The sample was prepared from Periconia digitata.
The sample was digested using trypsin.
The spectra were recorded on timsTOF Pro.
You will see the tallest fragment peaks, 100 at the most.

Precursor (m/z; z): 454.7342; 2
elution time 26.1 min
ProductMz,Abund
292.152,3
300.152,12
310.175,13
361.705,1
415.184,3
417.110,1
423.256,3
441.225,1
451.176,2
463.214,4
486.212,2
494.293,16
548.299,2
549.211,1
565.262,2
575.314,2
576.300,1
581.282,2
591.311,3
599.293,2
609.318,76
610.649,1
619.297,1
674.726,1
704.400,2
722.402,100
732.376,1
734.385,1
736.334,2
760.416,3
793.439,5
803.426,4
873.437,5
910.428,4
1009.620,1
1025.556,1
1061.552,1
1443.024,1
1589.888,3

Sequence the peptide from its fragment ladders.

The precursor's neutral mass is 907.454 Da, given m/z 454.7342 and charge 2+.

y ladder, starting at 19.018 for water plus a proton, read from the C-terminus:
y2 310.175: +291.157 = a gap that fits K + Y (order open)
y3 423.256: +113.081 = L/I
y4 494.293: +71.037 = A
y5 609.318: +115.025 = D
y6 722.402: +113.084 = L/I
y7 793.439: +71.037 = A
MH+ - last y ion: 115.02 = D

b series, reading in from the N-terminus, initial value a proton (1.007):
b 300.152: +299.145 = a gap that fits L/I + W (order open)
b 486.212: +186.060 = a gap that fits W, or A + D, or E + G (order open)
b 599.293: +113.081 = L/I
Step from the final b ion to the whole peptide (MH+ - H2O): 291.16 = a gap that fits K + Y (order open)

What the steps support is DALDAL<gap 291.157>; they leave the rest open. L = Leu or Ile.

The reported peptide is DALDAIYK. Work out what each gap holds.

YK accounts for the 291.157 gap (calc. 291.158).
Calculated mass 907.465 Da; observed 907.454 Da.

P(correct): 0.99
Identified fragments: {"y6+": 722.402, "y5+": 609.318, "y4+": 494.293, "y2+": 310.175, "b3+": 300.152, "y7+": 793.439, "int(DAIY)": 463.214, "y5-H2O+": 591.311, "y3+": 423.256, "b5+": 486.212, "b6+": 599.293, "b6-H2O+": 581.282, "y6++": 361.705}